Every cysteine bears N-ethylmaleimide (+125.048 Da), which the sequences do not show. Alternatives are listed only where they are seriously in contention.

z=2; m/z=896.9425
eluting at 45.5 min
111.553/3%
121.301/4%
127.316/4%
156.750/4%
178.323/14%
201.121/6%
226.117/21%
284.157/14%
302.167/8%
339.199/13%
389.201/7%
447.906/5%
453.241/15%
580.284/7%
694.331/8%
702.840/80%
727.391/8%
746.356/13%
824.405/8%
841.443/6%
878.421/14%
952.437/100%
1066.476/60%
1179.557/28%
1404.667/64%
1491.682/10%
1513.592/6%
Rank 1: STLSPQLNPTSSGNAYR
Match confidence: very likely, 90%
Other contenders: nothing close
Modifications: none | Monoisotopic mass: 1791.8751 Da | Intensity explained: 90% | Bond coverage: 6 of 16 | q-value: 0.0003 | Precursor neutral mass: 1791.870 Da | Stretches of unproven order: S1-L3, P5-Q6, P9-S12, G13-R17
Assignments: 201.121 = int. LS; 226.117 = int. PQ; 284.157 = b3-H2O; 302.167 = b3; 339.199 = int. PQL; 389.201 = b4; 453.241 = int. PQLN; 580.284 = y5; 694.331 = y13-NH3++; 702.840 = y13++; 727.391 = b7; 746.356 = y14++; 824.405 = b8-NH3; 841.443 = b8; 952.437 = y9; 1066.476 = y10; 1179.557 = y11; 1404.667 = y13; 1491.682 = y14

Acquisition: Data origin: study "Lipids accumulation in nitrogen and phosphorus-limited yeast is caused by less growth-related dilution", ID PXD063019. The study covers Yarrowia lipolytica and Rhodotorula toruloides. Sample conditions: strain: IFO0880; material: cells; method: label-free data-dependent acquisition, Orbitrap Fusion Lumos. The protease here was trypsin. Dissociation method: HCD.